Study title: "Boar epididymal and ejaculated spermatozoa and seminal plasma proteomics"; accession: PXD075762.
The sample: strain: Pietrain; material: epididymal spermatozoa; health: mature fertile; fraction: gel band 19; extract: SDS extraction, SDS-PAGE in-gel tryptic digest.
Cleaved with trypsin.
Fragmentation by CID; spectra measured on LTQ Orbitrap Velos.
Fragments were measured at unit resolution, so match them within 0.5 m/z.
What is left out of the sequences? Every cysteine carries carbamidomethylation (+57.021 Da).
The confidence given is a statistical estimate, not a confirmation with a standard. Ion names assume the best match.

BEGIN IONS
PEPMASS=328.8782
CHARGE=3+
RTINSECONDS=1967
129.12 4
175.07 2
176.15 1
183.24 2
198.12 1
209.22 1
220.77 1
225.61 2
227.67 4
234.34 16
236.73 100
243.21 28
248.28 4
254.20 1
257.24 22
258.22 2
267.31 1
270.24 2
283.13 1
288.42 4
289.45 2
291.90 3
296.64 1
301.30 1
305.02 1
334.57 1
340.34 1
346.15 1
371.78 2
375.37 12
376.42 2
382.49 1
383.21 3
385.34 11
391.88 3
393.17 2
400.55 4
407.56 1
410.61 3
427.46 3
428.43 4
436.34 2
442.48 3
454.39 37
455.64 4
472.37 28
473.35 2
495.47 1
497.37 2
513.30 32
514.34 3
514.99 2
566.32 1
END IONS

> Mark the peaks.
m/z 236.73: y4(2+)
m/z 513.30: b5
m/z 472.37: y4
m/z 257.24: b5(2+)
m/z 375.37: y3
m/z 288.42: y2
m/z 400.55: b4
m/z 514.34: b5 M+1
m/z 436.34: y8(2+)
m/z 376.42: y3 M+1
m/z 473.35: y4 M+1

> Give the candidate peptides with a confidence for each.
IKASLPSIR 99%

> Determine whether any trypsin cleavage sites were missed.
Count: 1. Location: after K2.